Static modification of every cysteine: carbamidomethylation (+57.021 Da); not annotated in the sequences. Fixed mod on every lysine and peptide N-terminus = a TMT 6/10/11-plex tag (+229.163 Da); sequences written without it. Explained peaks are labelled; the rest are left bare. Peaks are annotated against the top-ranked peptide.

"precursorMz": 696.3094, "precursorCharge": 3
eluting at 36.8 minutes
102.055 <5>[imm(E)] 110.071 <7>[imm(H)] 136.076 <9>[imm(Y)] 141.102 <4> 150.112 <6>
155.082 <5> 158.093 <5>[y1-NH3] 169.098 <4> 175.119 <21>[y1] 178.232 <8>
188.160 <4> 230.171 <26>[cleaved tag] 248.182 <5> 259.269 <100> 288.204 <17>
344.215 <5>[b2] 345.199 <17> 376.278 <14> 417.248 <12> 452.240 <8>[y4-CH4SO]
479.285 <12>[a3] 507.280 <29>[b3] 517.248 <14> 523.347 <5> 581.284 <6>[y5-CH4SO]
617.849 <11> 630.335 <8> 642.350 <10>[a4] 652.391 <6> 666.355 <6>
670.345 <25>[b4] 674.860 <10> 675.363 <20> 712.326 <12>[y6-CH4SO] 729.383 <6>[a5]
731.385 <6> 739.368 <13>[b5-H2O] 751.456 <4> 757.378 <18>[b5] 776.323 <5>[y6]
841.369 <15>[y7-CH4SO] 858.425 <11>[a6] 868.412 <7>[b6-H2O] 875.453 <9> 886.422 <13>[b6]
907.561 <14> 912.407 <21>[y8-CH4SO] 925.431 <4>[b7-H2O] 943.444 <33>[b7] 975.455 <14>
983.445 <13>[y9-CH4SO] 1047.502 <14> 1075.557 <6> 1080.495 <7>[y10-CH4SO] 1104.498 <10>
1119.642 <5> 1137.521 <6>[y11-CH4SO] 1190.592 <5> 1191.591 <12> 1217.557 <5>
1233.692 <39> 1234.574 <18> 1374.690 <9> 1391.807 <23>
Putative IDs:
1. GGYYSEGPAAEMEM[Oxidation]GHR - 60%
2. GGYYSEGPAAEM[Oxidation]EMGHR - 40%
The peaks do not settle the modification site.
Protein: FMN-dependent NADH:quinone oxidoreductase 2 (azoR2, O32224); Residues: 148-164; Taxon: Bacillus subtilis

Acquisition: Organism of origin: Bacillus subtilis PY79. The sample: strain: PY79; material: mature spores; extract: high pH reversed-phase peptide fraction; fraction: 1. Digestion enzyme: trypsin. Spectra from Orbitrap Fusion.